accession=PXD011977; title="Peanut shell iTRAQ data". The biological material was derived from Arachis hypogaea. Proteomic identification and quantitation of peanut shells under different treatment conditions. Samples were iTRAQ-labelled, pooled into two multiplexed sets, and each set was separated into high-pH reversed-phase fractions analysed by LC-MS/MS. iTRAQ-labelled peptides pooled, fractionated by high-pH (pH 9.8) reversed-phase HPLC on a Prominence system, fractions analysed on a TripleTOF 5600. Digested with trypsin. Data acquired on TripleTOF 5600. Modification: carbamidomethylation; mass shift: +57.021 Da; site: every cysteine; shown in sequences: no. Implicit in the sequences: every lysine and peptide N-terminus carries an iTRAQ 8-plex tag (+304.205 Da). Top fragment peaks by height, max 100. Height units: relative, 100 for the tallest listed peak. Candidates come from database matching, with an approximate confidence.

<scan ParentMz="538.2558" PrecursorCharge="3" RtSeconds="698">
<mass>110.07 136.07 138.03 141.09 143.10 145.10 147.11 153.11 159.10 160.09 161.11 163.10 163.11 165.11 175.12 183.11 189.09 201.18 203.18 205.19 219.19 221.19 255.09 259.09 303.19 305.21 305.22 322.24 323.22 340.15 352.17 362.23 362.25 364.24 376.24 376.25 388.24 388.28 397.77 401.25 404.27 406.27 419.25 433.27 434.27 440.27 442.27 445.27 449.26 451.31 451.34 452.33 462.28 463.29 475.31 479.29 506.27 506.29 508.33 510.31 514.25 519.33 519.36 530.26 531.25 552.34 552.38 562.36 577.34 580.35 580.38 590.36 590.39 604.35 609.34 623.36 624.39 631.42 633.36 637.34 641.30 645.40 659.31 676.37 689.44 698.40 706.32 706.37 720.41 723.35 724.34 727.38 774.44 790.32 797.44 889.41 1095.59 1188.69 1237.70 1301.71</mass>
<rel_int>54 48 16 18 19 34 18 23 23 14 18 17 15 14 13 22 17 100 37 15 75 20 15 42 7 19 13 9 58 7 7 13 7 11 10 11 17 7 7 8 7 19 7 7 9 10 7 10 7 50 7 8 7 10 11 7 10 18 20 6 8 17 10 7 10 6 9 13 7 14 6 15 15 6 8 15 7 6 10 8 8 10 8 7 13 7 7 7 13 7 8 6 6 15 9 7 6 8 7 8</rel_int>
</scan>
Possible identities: {"GSGMSVMEMSHR": 0.90}
Modified residues: only the fixed ones | Chemical formula: C57[13C]7H109N20[15N]O21S3 | Theoretical neutral mass: 1611.7474 Da | Error: -1.1 ppm | Intensity explained: 10% | Bond coverage: 8 of 11 | Taxon: Arachis hypogaea | Measured neutral mass: 1611.746 Da | Order taken from the database: M7-E8, M9-H11
Ion assignments:
* 110.07 = imm. H
* 175.12 = y1
* 362.23 = b1
* 449.26 = b2
* 506.29 = b3
* 530.26 = y4
* 609.34 = a4
* 637.34 = b4
* 790.32 = y6
* 889.41 = y7